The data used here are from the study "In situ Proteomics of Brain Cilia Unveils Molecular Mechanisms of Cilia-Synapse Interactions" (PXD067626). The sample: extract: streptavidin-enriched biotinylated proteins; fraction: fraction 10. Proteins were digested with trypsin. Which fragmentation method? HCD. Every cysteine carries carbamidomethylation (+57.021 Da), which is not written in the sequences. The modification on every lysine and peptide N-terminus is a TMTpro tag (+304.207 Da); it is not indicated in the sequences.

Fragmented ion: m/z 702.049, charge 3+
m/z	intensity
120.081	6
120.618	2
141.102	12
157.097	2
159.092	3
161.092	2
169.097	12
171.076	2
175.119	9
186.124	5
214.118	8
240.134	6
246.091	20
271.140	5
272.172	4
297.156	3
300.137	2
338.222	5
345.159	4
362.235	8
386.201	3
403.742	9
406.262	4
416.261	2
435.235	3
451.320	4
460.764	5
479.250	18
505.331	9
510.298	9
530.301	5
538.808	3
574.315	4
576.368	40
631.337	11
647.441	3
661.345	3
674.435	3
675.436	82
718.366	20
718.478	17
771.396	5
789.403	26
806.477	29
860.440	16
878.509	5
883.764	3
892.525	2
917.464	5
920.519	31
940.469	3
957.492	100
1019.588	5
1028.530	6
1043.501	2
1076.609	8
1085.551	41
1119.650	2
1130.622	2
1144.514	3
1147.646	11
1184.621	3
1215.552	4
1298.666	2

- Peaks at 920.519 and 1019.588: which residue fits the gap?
  Between the peaks lies a gap of 99.069, matching valine (V), for which the residue mass is 99.068.

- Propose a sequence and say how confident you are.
  1. TVAVMNVGAPAAGMNAAVR [confident, 99%]

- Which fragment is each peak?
  y1 (175.119), y4 (416.261), y5 (530.301), y6 (661.345), y7 (718.366), y8 (789.403), y9 (860.440), y10 (957.492), y10^2 (479.250), y11 (1028.530), y12 (1085.551), y13 (1184.621), y14 (1298.666), b1 (406.262), b2 (505.331), b3 (576.368), b4 (675.436), b5 (806.477), b6 (920.519), b7 (1019.588), b8 (1076.609), b9 (1147.646), y10-NH3 (940.469), b9-NH3 (1130.622), a4 (647.441), a6 (892.525), a9 (1119.650), internal-AP-CO (141.102), internal-VG (157.097), internal-AP (169.097), internal-NV-CO (186.124), internal-NV (214.118), internal-APA (240.134), internal-MN (246.091), internal-NVG (271.140), internal-GAPA (297.156), internal-VMN (345.159)

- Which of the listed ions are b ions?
  b1, b2, b3, b4, b5, b6, b7, b8 and b9.

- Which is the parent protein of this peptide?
  ATP-dependent 6-phosphofructokinase, muscle type (Pfkm, P47857), residues 402 to 420.